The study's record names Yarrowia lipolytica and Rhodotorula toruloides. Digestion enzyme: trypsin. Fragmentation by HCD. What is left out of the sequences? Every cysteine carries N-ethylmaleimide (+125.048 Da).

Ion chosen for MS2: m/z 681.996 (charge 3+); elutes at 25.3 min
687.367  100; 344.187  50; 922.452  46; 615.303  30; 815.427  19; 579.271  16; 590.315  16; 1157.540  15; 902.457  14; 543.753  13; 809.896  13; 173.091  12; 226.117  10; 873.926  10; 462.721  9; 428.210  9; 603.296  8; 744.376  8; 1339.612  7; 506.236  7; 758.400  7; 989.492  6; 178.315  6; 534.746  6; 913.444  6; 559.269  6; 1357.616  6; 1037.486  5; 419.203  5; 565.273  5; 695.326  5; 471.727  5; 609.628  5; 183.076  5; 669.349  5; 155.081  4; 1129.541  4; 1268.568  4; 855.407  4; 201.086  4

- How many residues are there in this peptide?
  The peptide is 21 residues long.

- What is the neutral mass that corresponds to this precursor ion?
  (m/z − 1.00728) × 3 = 2042.966 Da.

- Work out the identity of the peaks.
  590.315 = y6; 687.367 = y7; 344.187 = y7^2+; 758.400 = y8; 815.427 = y9; 902.457 = y10; 989.492 = y11; 744.376 = y16^2+; 809.896 = y17^2+; 873.926 = y18^2+; 922.452 = y19^2+; 615.303 = y19^3+; 201.086 = b2; 1357.616 = b14; 1129.541 = y13-18; 565.273 = y13-18^2+; 913.444 = y19-18^2+; 183.076 = b2-18; 695.326 = b6-18; 1037.486 = b10-18; 1268.568 = b13-18; 1339.612 = b14-18; 173.091 = a2; 226.117 = int(PQ)

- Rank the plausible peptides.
  EAPQMRPSASSSGAPPTTSGK
Est. probability: 99%